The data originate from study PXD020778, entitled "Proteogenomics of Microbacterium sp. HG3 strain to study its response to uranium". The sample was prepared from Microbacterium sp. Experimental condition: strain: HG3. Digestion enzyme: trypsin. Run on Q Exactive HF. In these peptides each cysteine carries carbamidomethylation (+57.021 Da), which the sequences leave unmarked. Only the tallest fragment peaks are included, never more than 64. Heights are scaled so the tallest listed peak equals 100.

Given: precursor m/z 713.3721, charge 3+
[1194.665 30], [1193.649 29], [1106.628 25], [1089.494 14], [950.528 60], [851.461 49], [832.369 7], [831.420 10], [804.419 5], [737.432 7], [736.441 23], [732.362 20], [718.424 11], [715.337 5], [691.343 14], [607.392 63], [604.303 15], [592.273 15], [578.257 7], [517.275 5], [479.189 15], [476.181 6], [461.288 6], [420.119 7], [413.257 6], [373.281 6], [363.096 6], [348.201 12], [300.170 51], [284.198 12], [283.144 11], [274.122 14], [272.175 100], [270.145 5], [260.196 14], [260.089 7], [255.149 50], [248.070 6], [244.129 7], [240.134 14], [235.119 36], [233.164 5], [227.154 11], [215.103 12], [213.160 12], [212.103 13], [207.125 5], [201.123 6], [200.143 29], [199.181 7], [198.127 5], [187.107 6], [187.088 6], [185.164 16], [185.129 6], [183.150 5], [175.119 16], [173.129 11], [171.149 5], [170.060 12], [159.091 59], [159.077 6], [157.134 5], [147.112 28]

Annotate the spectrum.
147.112 → y1
260.196 → y2
373.281 → y3
607.392 → y5
736.441 → y6
851.461 → y7
950.528 → y8
1106.628 → y10
1193.649 → y11
300.170 → b2
413.257 → b3
832.369 → b7
1089.494 → b10
718.424 → y6-H2O
272.175 → a2
173.129 → LS-CO internal
187.107 → VD-CO internal
201.123 → LS internal
207.125 → PH-CO internal
215.103 → VD internal
235.119 → PH internal
244.129 → SGV internal
248.070 → CS internal
260.089 → SDG internal
274.122 → LC internal
348.201 → PHI internal
363.096 → CSD internal
420.119 → CSDG internal
461.288 → PHIL internal
476.181 → LCSD internal
479.189 → DEPH internal
159.091 → immonium W

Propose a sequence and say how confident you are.
* WLLCSDGLSGVVDEPHILK (99%)

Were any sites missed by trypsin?
No, none.

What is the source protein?
Protein phosphatase 2C domain-containing protein (NMQ05_00160, A0ACD4B6I0, Microbacterium maritypicum), residues 186 to 204; it is shared, with other genes numbering 1.

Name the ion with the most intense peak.
m/z 272.175 is labelled a2, which refers to the first 2 residues (WL), charge 1+, minus CO.

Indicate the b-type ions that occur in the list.
b2, b3, b7 and b10.